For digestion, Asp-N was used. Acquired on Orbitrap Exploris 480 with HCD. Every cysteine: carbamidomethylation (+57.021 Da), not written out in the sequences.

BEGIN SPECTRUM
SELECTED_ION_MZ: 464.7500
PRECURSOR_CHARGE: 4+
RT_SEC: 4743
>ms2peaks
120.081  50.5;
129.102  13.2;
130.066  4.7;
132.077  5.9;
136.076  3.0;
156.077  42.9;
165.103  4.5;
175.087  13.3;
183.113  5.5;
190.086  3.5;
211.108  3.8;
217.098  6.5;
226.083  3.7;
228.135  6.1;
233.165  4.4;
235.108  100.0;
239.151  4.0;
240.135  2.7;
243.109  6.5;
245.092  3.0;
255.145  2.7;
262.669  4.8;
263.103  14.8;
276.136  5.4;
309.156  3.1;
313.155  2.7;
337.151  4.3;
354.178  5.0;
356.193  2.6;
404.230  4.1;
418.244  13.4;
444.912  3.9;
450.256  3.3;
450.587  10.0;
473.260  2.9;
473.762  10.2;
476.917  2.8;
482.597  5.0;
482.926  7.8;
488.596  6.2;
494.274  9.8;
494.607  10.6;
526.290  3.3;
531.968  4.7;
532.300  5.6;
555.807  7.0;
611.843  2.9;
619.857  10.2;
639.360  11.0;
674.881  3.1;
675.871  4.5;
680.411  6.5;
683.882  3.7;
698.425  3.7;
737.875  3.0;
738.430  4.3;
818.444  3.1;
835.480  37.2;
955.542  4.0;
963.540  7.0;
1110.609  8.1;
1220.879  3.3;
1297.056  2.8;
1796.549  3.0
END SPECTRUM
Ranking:
- DFLNQKFQPVDRIVH [99%]
Formula: C85H130N24O23
Calculated monoisotopic mass: 1854.9741 Da
Precursor error: -1.7 ppm
Share of listed intensity explained: 70%
Cleavages seen: 12 of 14
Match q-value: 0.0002
What each peak is: 156.077: y1, 255.145: y2, 262.669: y4^2, 639.360: y5, 738.430: y6, 835.480: y7, 418.244: y7^2, 963.540: y8, 1110.609: y9, 555.807: y9^2, 619.857: y10^2, 683.882: y11^2, 494.274: y12^3, 531.968: y13^3, 263.103: b2, 473.762: y8-NH3^2, 674.881: y11-H2O^2, 245.092: b2-H2O, 235.108: a2, 228.135: internal-LN, 243.109: internal-NQ, 276.136: internal-FQ, 356.193: internal-LNQ, 404.230: internal-QKF, 680.411: internal-PVDRIV, 120.081: imm. F, 494.607: y12^3 M+1, 532.300: y13^3 M+1